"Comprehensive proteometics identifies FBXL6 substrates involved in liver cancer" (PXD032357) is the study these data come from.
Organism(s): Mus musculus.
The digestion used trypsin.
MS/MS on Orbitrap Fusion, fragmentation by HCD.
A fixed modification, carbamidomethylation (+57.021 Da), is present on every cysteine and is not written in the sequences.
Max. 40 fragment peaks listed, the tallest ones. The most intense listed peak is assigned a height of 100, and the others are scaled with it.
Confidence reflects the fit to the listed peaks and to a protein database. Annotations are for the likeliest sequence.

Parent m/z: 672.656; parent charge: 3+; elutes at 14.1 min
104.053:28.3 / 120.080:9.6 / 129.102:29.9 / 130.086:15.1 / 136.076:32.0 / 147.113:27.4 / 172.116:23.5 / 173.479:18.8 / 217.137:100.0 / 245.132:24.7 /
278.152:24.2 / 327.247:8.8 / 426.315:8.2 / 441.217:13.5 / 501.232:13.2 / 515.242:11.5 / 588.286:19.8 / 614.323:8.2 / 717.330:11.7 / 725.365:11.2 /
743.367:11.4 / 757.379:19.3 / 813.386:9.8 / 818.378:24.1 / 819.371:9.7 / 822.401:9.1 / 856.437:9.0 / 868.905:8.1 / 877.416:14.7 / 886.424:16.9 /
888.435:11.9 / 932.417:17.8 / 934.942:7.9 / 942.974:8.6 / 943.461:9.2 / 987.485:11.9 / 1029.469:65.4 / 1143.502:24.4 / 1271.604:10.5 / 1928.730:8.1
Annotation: 147.11 -> y1 +K; 278.15 -> y2 +M; 441.22 -> y3 +Y; 588.29 -> y4 +F; 717.33 -> y5 +E; 818.38 -> y6 +T; 932.42 -> y7 +N; 1029.47 -> y8 +P; 515.24 -> y8++; 1143.50 -> y9 +N; 1271.60 -> y10 +K; 757.38 -> y11++ +K(gg); 886.42 -> y13++ +EE; 942.97 -> y14++ +L; 245.13 -> b2 +ML; 987.49 -> b7; 129.10 -> y1-H2O; 130.09 -> y1-NH3; 813.39 -> y12-NH3++; 877.42 -> y13-H2O++; 856.44 -> b6-NH3; 217.14 -> a2; 501.23 -> internal EEK(gg); 614.32 -> internal EK(gg)KN; 104.05 -> immonium M; 120.08 -> immonium F; 136.08 -> immonium Y
Candidate sequences:
1. MLEEK(gg)KNPNTEFYMK 0.75
2. MLEEKK(gg)NPNTEFYMK 0.20
Same sequence; the site is what is uncertain.
Neutral mass: 2014.946 Da